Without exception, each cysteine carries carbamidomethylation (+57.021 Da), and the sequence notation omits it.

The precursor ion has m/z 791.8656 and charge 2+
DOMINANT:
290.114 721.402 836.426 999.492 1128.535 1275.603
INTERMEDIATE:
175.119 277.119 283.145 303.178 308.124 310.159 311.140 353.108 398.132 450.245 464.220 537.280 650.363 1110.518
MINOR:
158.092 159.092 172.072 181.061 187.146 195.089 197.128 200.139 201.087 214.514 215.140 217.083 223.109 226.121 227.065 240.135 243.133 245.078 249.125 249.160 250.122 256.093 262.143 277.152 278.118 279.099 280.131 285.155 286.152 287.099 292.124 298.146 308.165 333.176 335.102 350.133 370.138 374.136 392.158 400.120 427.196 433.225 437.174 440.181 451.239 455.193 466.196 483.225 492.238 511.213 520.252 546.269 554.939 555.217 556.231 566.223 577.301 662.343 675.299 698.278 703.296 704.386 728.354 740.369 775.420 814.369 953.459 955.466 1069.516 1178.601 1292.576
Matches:
1) GSYFEYDALSFGAR | high, 99%
PTMs: none
Molecular formula: C73H99N17O23
Calculated monoisotopic mass: 1581.7100 Da
Mass error: +4.2 ppm
Backbone bonds with an ion: 10 of 13
Measured neutral mass: 1581.717 Da
Termini: one end was not made by the enzyme
Peaks accounted for:
158.09  y1-NH3
175.12  y1
249.13  int FE-CO
277.12  int FE
279.10  int YD
280.13  a3
283.15  int YF-CO
286.15  y3-NH3
290.11  b3-H2O
303.18  y3
308.12  b3
311.14  int YF
350.13  int YDA
427.20  a4
440.18  int YFE
450.25  y4
455.19  b4
520.25  y5-NH3
537.28  y5
566.22  b5-H2O
650.36  y6
721.40  y7
836.43  y8
999.49  y9
1110.52  y10-H2O
1128.54  y10
1275.60  y11

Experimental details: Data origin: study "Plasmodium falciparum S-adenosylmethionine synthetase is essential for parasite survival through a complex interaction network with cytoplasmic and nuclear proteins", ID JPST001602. Sample details: organism: Plasmodium falciparum; strain: NF54; extract: streptavidin pull-down of biotinylated proteins; method: nanoLC-MS/MS Orbitrap Exploris 480 DDA positive mode. Digest: trypsin. The technique used to fragment the peptides was HCD.